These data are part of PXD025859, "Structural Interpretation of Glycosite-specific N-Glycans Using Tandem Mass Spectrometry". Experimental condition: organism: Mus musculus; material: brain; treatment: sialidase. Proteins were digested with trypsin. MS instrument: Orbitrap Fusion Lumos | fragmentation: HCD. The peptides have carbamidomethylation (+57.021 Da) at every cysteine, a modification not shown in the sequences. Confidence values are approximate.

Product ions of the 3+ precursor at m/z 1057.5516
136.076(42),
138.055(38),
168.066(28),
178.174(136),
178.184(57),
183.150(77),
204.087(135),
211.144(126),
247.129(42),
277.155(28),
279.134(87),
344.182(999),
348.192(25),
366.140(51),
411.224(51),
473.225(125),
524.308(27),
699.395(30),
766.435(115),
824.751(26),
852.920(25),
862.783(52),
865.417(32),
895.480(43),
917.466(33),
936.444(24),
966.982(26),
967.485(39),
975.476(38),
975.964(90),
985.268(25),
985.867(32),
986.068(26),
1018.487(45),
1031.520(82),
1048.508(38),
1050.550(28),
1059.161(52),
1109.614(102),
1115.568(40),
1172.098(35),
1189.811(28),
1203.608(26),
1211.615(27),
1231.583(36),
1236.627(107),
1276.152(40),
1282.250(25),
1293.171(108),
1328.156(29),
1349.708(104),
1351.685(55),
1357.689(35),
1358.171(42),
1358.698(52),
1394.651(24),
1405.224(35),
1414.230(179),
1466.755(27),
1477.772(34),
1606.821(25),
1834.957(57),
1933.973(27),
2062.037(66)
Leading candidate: YIAIASTTVETAEPEKEVEPALELLEPID, 0.90
Modifications: none
Calculated monoisotopic mass: 3169.6170 Da
Mass error: +5.0 ppm
Share of listed intensity explained: 59%
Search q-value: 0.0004
Protein's organism: Mus musculus
Assigned peaks:
- y2, 247.129
- y3, 344.182
- y4, 473.225
- y6, 699.395
- y10, 1109.614
- y13, 1466.755
- b2, 277.155
- b3, 348.192
- b17 2+, 917.466
- b18 2+, 966.982
- b19, 2062.037
- b19 2+, 1031.520
- b21 2+, 1115.568
- b22 2+, 1172.098
- b23 2+, 1236.627
- b24 2+, 1293.171
- b25 2+, 1349.708
- b26 2+, 1414.230
- b26-H2O 2+, 1405.224
- int(PI-CO), 183.150
- int(PI), 211.144
- int(EPAL), 411.224
- int(PALEL), 524.308
- imm Y, 136.076
- b18 2+ isotope, 967.485